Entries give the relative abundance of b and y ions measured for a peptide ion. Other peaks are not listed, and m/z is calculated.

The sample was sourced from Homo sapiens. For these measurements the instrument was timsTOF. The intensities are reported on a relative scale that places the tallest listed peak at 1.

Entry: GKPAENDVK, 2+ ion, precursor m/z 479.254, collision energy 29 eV
<peaks>
246.181 Th / 0.269 y(2)
475.251 Th / 0.375 y(4)
604.294 Th / 0.298 y(5)
675.331 Th / 0.336 y(6)
712.326 Th / 0.332 b(7)
772.384 Th / 1.000 y(7)
</peaks>

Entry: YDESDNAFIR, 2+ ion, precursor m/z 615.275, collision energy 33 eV
<peaks>
279.098 Th / 0.361 b(2)
288.203 Th / 0.370 y(2)
408.140 Th / 0.207 b(3)
435.271 Th / 0.250 y(3)
495.172 Th / 0.231 b(4)
506.309 Th / 0.053 y(4)
620.352 Th / 0.750 y(5)
735.378 Th / 1.000 y(6)
795.279 Th / 0.212 b(7)
822.410 Th / 0.577 y(7)
951.453 Th / 0.688 y(8)
1066.480 Th / 0.351 y(9)
</peaks>

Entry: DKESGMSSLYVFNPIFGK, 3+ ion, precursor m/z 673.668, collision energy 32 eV
<peaks>
351.203 Th / 0.476 y(3)
461.263 Th / 0.708 y(8)++
517.225 Th / 0.311 b(5)
549.742 Th / 0.806 b(10)++
561.340 Th / 0.913 y(5)
599.276 Th / 0.845 b(11)++
675.382 Th / 1.000 y(6)
735.298 Th / 0.417 b(7)
822.330 Th / 0.922 b(8)
822.451 Th / 0.622 y(7)
823.916 Th / 0.456 y(15)++
921.519 Th / 0.922 y(8)
935.414 Th / 0.612 b(9)
1084.583 Th / 0.563 y(9)
</peaks>